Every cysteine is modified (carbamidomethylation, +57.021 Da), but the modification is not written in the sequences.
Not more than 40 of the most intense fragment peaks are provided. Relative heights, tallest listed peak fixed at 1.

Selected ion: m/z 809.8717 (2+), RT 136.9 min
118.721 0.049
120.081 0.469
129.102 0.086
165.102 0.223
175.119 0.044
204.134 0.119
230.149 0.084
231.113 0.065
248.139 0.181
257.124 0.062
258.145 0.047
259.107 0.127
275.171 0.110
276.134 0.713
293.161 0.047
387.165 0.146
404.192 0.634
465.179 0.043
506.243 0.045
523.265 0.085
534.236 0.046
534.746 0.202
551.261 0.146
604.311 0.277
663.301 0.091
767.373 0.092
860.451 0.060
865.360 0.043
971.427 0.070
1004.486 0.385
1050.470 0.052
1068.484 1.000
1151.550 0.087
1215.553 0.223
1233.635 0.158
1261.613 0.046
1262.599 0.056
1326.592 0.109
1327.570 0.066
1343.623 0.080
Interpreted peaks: 204.134 -> y2 +GK; 275.171 -> y3 +A; 604.311 -> y6 +PTM; 767.373 -> y7 +Y; 971.427 -> y9 +GM[+15.9949]; 1068.484 -> y10 +P; 534.746 -> y10²⁺; 1215.553 -> y11 +F; 276.134 -> b2 +FQ; 404.192 -> b3 +Q; 551.261 -> b4 +F; 129.102 -> y1-H2O; 258.145 -> y3-NH3; 1004.486 -> y10-CH4SO; 1050.470 -> y10-H2O; 1151.550 -> y11-CH4SO; 1326.592 -> y12-NH3; 663.301 -> y12-H2O²⁺; 259.107 -> b2-NH3; 387.165 -> b3-NH3; 534.236 -> b4-NH3; 248.139 -> a2; 523.265 -> a4; 257.124 -> QQ internal; 465.179 -> PGM[+15.9949]Y internal; 120.081 -> imm(F)
Interpretation: FQQFPGM[+15.9949]YPTMAGK
Certainty: 99%
Molecular formula: C74H107N17O20S2; Bonds covered: 8 of 13; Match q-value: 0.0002; Precursor neutral mass: 1617.729 Da; Stretches of unproven order: F1-Q2, G6-M7, P9-M11, G13-K14

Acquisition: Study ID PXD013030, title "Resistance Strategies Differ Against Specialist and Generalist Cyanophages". Sample conditions: organism: Synechococcus; treatment: uninfected. Cleavage enzyme: trypsin. The instrument in this experiment was Q Exactive; ions were fragmented by HCD.